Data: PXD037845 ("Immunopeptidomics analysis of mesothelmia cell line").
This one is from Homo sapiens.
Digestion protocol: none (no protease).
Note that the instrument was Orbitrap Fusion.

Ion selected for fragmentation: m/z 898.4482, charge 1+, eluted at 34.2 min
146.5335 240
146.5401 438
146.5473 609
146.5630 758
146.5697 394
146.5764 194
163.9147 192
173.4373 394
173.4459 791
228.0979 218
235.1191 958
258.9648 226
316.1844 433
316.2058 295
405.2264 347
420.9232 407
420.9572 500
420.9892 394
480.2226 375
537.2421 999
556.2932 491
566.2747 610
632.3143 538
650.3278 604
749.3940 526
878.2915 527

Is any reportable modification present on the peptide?
Negative.

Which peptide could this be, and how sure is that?
ASSPHGLVM
Estimated confidence: 0.99

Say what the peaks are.
int. PHGL 405.2264 | b5 480.2226 | b6 537.2421 | y5 556.2932 | b7-H2O 632.3143 | b7 650.3278 | b8 749.3940